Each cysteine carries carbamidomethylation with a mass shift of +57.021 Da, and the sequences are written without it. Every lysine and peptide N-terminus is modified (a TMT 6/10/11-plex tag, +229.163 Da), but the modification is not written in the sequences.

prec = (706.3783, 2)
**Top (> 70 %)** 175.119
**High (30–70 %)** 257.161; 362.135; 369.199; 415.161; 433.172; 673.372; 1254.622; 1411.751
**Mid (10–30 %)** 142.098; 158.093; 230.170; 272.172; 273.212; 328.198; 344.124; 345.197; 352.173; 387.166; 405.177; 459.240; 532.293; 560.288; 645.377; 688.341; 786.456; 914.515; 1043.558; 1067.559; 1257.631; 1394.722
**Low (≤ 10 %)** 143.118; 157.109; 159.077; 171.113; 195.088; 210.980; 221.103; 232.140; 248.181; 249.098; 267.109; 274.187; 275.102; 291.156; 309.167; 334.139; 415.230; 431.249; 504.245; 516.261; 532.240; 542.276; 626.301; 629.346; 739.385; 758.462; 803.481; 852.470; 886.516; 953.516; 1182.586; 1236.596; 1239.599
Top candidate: DNTLIQEHGR
Match confidence: confident, 99%
Alternatives: nothing close
Modifications: only the fixed ones
Formula: C56[13C]4H99N18[15N]O20
Precursor error: +0.2 ppm
Intensity explained: 51%
Backbone bonds with an ion: 9 of 9
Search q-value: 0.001
Peak labels:
* 157.109 = y1-H2O
* 158.093 = y1-NH3
* 175.119 = y1
* 195.088 = int HG
* 230.170 = cleaved tag
* 232.140 = y2
* 249.098 = int EH-H2O
* 267.109 = int EH
* 345.197 = b1
* 352.173 = y3-NH3
* 369.199 = y3
* 431.249 = a2
* 459.240 = b2
* 532.293 = a3
* 542.276 = b3-H2O
* 560.288 = b3
* 626.301 = y5
* 645.377 = a4
* 673.372 = b4
* 739.385 = y6
* 758.462 = a5
* 786.456 = b5
* 852.470 = y7
* 886.516 = a6
* 914.515 = b6
* 953.516 = y8
* 1043.558 = b7
* 1067.559 = y9
* 1411.751 = precursor

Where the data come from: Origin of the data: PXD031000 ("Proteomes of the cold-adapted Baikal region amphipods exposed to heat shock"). Whole animals (pooled for small species); reduction with TCEP, alkylation with IAA, trypsin digestion and TMT 10-plex labelling on SP3 beads; nano-UPLC C18 150-min gradient, chip-based ESI, Q Exactive HCD. Conditions of this sample: organism: Eulimnogammarus cyaneus; material: whole body; mixed conditions: heat shock (24.6 °C, 24 h), control 6 °C before and after exposition, pooled reference. Digestion was done with trypsin. Measured on Q Exactive. Processing: isotope clusters collapsed and converted to charge 1; other peaks left as measured.